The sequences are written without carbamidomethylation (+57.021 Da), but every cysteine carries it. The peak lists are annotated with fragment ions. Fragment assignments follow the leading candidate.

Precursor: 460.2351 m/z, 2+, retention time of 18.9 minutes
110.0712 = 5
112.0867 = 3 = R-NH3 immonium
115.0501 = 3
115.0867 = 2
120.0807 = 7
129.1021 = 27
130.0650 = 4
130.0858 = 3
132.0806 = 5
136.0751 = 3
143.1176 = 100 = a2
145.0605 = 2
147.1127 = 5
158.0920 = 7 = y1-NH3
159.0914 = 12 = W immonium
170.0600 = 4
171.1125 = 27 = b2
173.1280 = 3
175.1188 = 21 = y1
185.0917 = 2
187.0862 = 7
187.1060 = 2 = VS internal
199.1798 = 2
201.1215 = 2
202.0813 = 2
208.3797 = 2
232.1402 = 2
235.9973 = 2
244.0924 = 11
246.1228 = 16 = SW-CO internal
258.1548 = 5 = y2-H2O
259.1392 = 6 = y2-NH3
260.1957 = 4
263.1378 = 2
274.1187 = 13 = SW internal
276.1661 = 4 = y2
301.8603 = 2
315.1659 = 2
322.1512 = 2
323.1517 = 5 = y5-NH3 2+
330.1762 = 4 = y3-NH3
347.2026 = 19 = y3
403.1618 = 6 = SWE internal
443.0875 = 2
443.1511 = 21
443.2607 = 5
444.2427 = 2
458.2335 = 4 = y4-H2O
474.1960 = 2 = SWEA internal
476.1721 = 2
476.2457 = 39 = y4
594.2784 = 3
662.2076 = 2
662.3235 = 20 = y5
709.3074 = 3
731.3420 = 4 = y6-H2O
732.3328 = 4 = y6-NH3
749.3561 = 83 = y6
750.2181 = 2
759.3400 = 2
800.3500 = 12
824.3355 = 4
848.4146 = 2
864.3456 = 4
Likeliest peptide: AVSWEATR
Confidence in the match: secure
Formula: C40H62N12O13 | Monoisotopic mass: 918.4559 Da | Share of listed intensity explained: 69% | Cleavages seen: 6 of 7 | Measured neutral mass: 918.456 Da

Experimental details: Cleavage enzyme: trypsin. Peptides were fragmented with HCD and the spectra were recorded on Q Exactive.